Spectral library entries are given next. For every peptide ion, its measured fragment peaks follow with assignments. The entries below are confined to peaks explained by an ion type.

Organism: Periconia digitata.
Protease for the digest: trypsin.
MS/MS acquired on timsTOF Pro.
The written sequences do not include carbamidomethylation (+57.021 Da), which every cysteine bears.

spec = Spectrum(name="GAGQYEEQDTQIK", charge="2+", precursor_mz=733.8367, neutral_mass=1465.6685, peak_list=[(260.191,1,"y2"),(314.141,2,"b4"),(370.240,2,"y3-H2O"),(477.207,9,"b5"),(489.297,5,"y4"),(568.258,2,"y9-H2O 2+"),(588.237,3,"b6-H2O"),(589.222,4,"b6-NH3"),(604.323,9,"y5"),(606.250,7,"b6"),(715.364,3,"y6-NH3"),(718.276,2,"b7-NH3"),(843.419,6,"y7-H2O"),(861.426,40,"y7"),(972.447,2,"y8-H2O"),(973.461,6,"y8-NH3"),(978.383,3,"b9"),(990.469,48,"y8"),(1061.411,2,"b10-H2O"),(1079.426,1,"b10"),(1135.523,3,"y9-H2O"),(1153.529,54,"y9"),(1207.477,2,"b11"),(1263.564,9,"y10-H2O"),(1281.575,8,"y10"),(1320.552,3,"b12"),(1321.586,19,"y11-NH3"),(1338.602,11,"y11"),(1466.664,100,"p")])
Certainty: 0.99

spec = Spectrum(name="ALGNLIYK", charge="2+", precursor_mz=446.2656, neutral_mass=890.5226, peak_list=[(310.172,8,"y2"),(398.237,6,"int. LGNL"),(536.338,2,"y4"),(650.385,5,"y5"),(690.379,2,"y6-NH3"),(707.404,100,"y6"),(803.473,2,"y7-NH3"),(820.491,15,"y7")])
Certainty: 0.99

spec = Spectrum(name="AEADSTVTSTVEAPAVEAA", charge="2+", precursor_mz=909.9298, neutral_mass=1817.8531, peak_list=[(290.129,6,"y3"),(387.147,6,"b4"),(397.207,14,"int. VEAP"),(417.195,4,"int. STVE"),(468.239,12,"int. PAVEA"),(474.182,9,"b5"),(539.277,8,"y6-H2O"),(557.285,100,"y6"),(575.219,8,"b6"),(628.326,29,"y7"),(646.298,9,"a7"),(656.284,26,"b7-H2O"),(674.295,35,"b7"),(757.360,34,"y8"),(775.350,8,"b8"),(856.430,15,"y9"),(862.383,6,"b9"),(945.426,12,"b10-H2O"),(957.474,17,"y10"),(963.419,9,"b10"),(1044.512,21,"y11"),(1191.535,13,"b12"),(1244.555,18,"b13-H2O"),(1262.569,34,"b13"),(1430.671,26,"b15"),(1501.728,7,"a16"),(1529.733,50,"b16"),(1640.772,10,"b17-H2O"),(1658.770,21,"b17")])
Certainty: 0.99

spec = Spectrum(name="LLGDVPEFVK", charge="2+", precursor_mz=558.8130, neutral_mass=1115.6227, peak_list=[(199.182,1,"a2"),(374.169,2,"int. PEF"),(393.241,7,"y3"),(399.216,4,"b4"),(549.817,4,"p-H2O 2+"),(619.344,27,"y5"),(718.409,21,"y6"),(833.429,8,"y7"),(871.465,2,"b8"),(890.456,100,"y8"),(970.518,3,"b9"),(1003.544,28,"y9")])
Certainty: 0.99

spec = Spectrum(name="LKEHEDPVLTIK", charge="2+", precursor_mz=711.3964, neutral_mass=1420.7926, peak_list=[(242.183,22,"b2"),(474.742,26,"b8 2+"),(508.279,26,"b4"),(582.298,74,"y10-NH3 2+"),(670.444,58,"y6"),(702.894,37,"p-NH3 2+"),(752.359,78,"b6"),(785.467,39,"y7"),(914.527,40,"y8"),(948.483,100,"b8"),(1033.555,21,"y9-H2O"),(1162.607,58,"b10")])
Certainty: 0.99